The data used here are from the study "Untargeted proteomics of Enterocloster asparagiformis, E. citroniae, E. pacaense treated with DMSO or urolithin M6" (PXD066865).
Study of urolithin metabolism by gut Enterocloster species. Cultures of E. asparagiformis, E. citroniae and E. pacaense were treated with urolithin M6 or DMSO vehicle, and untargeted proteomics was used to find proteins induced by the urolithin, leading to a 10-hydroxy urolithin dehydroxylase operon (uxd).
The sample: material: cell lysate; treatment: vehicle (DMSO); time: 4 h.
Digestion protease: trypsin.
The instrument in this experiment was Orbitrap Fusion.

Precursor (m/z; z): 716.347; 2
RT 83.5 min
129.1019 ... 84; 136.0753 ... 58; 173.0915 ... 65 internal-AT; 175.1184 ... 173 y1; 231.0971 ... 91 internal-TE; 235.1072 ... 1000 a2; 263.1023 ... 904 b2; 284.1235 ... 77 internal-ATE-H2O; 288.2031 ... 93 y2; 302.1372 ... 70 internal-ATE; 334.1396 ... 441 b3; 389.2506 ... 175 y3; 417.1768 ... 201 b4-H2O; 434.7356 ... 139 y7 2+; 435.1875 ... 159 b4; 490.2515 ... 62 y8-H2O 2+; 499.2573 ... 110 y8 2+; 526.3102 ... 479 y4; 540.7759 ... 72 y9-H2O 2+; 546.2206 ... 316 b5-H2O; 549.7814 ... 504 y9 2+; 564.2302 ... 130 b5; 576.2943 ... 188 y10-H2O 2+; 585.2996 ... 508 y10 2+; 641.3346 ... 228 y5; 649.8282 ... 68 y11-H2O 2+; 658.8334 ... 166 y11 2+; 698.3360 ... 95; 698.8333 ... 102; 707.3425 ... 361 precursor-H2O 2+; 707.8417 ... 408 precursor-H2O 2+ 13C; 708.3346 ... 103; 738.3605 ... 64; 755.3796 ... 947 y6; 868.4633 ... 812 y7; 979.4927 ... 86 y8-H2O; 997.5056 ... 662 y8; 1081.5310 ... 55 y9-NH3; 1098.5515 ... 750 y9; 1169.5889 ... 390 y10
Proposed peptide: DFATEINDHTIR
Assignment confidence: 0.99
Theoretical neutral mass: 1430.6790 Da; Explained intensity: 96%; Bond coverage: 11 of 11; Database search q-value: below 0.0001; Order not shown by the fragments: none